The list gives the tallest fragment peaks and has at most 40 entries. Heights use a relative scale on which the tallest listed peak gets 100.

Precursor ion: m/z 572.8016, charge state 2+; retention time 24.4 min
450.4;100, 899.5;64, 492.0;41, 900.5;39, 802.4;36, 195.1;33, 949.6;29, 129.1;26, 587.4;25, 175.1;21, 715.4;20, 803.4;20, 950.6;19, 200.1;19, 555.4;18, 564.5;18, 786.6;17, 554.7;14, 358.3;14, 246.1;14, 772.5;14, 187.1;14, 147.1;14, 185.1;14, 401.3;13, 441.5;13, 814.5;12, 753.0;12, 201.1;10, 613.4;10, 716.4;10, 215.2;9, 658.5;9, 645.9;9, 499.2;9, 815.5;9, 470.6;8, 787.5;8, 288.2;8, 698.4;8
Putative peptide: SGTPSQADILR
Certainty: 99%
Formula: C47H81N15O18; Precursor mass error: +0.2 ppm; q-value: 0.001; From protein: DNA-dependent protein kinase catalytic subunit (Prkdc, P97313)
Ions assigned:
450.4;100 [y8++], 899.5;64 [y8], 492.0;41 [y9-H2O++], 900.5;39 [y8 iso1], 802.4;36 [y7], 195.1;33 [unknown], 949.6;29 [unknown], 129.1;26 [unknown], 587.4;25 [y5], 175.1;21 [y1], 715.4;20 [y6], 803.4;20 [y7 iso1], 950.6;19 [unknown], 200.1;19 [unknown], 555.4;18 [unknown], 564.5;18 [unknown], 786.6;17 [unknown], 554.7;14 [unknown], 358.3;14 [y6++], 246.1;14 [b3], 772.5;14 [unknown], 187.1;14 [unknown], 147.1;14 [unknown], 185.1;14 [unknown], 401.3;13 [y3], 441.5;13 [unknown], 814.5;12 [unknown], 753.0;12 [unknown], 201.1;10 [unknown], 613.4;10 [unknown], 716.4;10 [y6 iso1], 215.2;9 [unknown], 658.5;9 [unknown], 645.9;9 [unknown], 499.2;9 [y4-NH3], 815.5;9 [unknown], 470.6;8 [unknown], 787.5;8 [unknown], 288.2;8 [y2], 698.4;8 [y6-NH3]

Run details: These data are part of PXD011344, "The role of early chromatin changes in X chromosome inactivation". The biological source of the sample is Mus musculus. The sample: strain: TX1072 female embryonic stem cell line or derived clone; material: embryonic stem cell nuclear extract; extract: anti-FLAG immunoprecipitation, on-bead digest. Proteins were subjected to digestion with trypsin. Instrument: Orbitrap Fusion (fragmentation by HCD). Fragment masses are of low resolution, good to about 0.5 m/z.